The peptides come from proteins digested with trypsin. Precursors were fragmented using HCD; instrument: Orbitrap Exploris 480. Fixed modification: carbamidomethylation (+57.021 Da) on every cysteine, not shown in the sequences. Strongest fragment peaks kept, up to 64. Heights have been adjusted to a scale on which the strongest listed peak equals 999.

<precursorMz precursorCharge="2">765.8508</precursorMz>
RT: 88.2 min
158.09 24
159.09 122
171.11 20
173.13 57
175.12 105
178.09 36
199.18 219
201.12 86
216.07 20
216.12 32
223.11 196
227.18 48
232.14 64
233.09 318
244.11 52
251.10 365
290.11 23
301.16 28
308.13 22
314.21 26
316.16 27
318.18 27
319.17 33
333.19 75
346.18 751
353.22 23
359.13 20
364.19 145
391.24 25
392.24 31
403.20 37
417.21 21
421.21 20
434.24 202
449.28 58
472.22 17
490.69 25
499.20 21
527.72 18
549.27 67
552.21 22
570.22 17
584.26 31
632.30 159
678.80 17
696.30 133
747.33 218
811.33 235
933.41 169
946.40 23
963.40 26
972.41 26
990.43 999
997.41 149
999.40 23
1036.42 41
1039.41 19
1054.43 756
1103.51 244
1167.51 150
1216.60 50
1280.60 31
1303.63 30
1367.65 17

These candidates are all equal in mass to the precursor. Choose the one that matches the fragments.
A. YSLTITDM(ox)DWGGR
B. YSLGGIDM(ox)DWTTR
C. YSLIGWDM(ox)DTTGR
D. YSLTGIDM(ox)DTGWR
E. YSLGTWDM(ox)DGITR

C, namely YSLIGWDM(ox)DTTGR. b and y ions that find a matching peak: 8 for A, 8 for B, 16 for C, 7 for D and 8 for E.

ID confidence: 99%
Fragment assignments: 175.12 [y1 +R], 232.14 [y2 +G], 333.19 [y3 +T], 434.24 [y4 +T], 549.27 [y5 +D], 696.30 [y6 +M(ox)], 811.33 [y7 +D], 997.41 [y8 +W], 499.20 [y8++], 1054.43 [y9 +G], 527.72 [y9++], 1167.51 [y10 +I], 584.26 [y10++], 1280.60 [y11 +L], 251.10 [b2 +YS], 364.19 [b3 +L], 158.09 [y1-NH3], 316.16 [y3-NH3], 417.21 [y4-NH3], 632.30 [y6-CH4SO], 747.33 [y7-CH4SO], 933.41 [y8-CH4SO], 490.69 [y8-NH3++], 990.43 [y9-CH4SO], 1036.42 [y9-H2O], 1103.51 [y10-CH4SO], 1216.60 [y11-CH4SO], 1303.63 [y12-CH4SO], 233.09 [b2-H2O], 346.18 [b3-H2O], 223.11 [a2], 171.11 [internal IG], 173.13 [internal SL-CO], 199.18 [internal LI-CO], 201.12 [internal SL], 216.12 [internal GW-CO], 227.18 [internal LI], 244.11 [internal GW], 314.21 [internal SLI], 359.13 [internal GWD], 472.22 [internal IGWD], 159.09 [W immonium]